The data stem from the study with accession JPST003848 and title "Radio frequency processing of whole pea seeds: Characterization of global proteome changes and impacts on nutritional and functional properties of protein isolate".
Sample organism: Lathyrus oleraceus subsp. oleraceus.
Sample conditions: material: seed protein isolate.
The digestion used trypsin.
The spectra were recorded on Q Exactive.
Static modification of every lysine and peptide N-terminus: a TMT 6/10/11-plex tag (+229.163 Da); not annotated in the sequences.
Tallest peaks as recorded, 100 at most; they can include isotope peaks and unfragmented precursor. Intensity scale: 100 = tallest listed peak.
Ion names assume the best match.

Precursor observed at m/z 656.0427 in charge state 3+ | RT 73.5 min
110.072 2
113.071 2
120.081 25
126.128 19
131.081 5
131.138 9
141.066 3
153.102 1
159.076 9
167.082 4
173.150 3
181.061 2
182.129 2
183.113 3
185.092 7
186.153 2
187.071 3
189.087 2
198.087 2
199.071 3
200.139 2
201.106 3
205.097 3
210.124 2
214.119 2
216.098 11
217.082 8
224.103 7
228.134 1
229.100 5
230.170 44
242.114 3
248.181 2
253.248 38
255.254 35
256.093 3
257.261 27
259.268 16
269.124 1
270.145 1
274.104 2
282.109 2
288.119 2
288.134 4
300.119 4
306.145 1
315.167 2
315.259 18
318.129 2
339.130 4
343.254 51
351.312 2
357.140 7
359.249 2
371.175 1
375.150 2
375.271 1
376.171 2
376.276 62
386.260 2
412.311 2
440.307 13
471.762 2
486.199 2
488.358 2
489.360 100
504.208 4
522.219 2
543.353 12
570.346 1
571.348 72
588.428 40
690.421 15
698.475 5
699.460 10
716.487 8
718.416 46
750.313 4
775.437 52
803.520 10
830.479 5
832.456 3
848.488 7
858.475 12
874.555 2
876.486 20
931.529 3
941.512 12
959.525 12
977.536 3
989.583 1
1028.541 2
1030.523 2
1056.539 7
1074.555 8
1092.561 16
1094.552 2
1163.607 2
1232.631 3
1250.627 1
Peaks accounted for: y1 (376.276), y2 (489.360), y3 (588.428), y4 (716.487), y5 (803.520), y6 (874.555), y7 (989.583), b1 (343.254), b2 (440.307), b3 (571.348), b4 (718.416), b5 (775.437), b6 (876.486), b7 (977.536), b8 (1092.561), b9 (1163.607), b10 (1250.627), y1-NH3 (359.249), y4-H2O (698.475), y4-NH3 (699.460), b6-H2O (858.475), b7-H2O (959.525), b8-H2O (1074.555), a1 (315.259), a2 (412.311), a3 (543.353), a4 (690.421), a6 (848.488), internal GT-CO (131.081), internal GT-H2O (141.066), internal GT (159.076), internal DA (187.071), internal TD-CO (189.087), internal SQ-H2O (198.087), internal TD-H2O (199.071), internal QV-CO (200.139), internal PM-CO (201.106), internal FG (205.097), internal SQ (216.098), internal TD (217.082), internal QV (228.134), internal PM (229.100), internal DAS-H2O (256.093), internal DAS (274.104), internal TDA (288.119), internal FGT-H2O (288.134), internal TTD-H2O (300.119), internal FGT (306.145), internal SQV (315.167), internal TTD (318.129), internal GTTD (375.150), internal PMF (376.171), imm F (120.081), cleaved tag (230.170), tag reporter (126.128), tag reporter (131.138)
Likeliest peptide: LPMFGTTDASQVLK (prob. 0.99)
Monoisotopic mass: 1965.1011 Da
Mass error: +2.6 ppm
Matched intensity: 77%
Backbone bonds with an ion: 13 of 13
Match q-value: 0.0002
Order not fixed by the main ion series: none